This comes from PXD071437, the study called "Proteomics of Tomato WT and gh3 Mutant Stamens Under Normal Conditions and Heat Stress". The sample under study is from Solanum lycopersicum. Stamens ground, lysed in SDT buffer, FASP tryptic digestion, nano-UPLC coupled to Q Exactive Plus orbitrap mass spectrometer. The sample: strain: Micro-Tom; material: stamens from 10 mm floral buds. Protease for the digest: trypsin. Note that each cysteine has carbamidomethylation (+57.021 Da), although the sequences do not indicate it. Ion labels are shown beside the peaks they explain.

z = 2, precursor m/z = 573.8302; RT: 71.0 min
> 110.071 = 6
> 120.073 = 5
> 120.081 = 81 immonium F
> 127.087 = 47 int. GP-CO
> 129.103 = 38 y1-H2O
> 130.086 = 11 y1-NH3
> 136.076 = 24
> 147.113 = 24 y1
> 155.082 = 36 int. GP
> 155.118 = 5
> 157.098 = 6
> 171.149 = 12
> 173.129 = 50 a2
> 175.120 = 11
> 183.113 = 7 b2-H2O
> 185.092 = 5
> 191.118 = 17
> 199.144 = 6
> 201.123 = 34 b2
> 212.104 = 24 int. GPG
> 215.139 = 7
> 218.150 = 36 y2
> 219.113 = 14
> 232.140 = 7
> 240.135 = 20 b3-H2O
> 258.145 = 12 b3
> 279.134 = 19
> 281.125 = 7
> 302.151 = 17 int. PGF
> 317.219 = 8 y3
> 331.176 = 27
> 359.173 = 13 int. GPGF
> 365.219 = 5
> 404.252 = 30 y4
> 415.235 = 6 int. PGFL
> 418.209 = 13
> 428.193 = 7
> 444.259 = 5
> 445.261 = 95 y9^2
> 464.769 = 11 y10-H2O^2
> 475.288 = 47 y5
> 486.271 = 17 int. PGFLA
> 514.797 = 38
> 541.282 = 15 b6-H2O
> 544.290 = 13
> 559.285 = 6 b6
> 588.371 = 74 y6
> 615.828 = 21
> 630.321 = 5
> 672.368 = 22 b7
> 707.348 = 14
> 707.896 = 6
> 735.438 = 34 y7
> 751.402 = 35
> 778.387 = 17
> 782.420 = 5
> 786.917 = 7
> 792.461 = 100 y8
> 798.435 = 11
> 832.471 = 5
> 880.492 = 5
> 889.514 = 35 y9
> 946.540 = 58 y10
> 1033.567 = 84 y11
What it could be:
1. ISGPGFLASVAK	secure, 99%
Modified residues: none
Formula: C53H87N13O15
Monoisotopic mass: 1145.6445 Da
Backbone bonds with an ion: 11 of 11
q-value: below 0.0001
Measured neutral mass: 1145.646 Da
Residues the ladder does not order: none